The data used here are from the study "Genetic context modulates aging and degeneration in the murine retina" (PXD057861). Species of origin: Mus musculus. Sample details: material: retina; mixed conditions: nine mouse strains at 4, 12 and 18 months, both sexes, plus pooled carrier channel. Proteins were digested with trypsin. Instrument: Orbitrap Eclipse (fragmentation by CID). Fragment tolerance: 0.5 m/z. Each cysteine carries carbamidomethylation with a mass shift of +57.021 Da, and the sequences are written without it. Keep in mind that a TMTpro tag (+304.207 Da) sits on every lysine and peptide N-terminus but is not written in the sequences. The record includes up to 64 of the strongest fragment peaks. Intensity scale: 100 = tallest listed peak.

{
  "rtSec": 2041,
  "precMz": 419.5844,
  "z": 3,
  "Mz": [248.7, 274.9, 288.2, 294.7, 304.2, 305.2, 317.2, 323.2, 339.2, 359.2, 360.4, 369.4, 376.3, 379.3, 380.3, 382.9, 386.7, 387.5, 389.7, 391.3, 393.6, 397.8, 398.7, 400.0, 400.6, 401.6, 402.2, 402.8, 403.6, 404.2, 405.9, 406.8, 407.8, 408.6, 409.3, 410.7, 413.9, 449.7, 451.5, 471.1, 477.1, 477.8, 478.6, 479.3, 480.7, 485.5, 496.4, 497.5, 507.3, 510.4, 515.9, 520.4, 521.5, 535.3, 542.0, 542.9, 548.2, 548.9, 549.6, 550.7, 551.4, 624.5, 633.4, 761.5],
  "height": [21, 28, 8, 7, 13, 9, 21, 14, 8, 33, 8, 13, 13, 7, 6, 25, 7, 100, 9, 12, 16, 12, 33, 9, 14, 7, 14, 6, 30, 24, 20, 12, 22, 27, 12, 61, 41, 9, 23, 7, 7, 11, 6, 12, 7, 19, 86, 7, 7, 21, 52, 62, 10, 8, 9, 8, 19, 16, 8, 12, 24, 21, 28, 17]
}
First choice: TNLQHAIR [99%]
Mods: only the fixed ones
Molecular formula: C48[13C]7H94N16[15N]2O15
Calculated monoisotopic mass: 1255.7322 Da
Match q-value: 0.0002
From protein: Cohesin subunit SA (Stag2, A2AFF6)
Protein positions: 1187-1194
Neutral mass: 1255.731 Da
Order not shown by the fragments: T1-N2
Fragment annotation:
mz,ion
288.2,y2
359.2,y3
496.4,y4
248.7,y4^2
624.5,y5
369.4,y6^2
520.4,b2
633.4,b3
761.5,b4
485.5,b6^2
542.0,b7^2
413.9,parent-H2O^3
497.5,y4+i
521.5,b2+i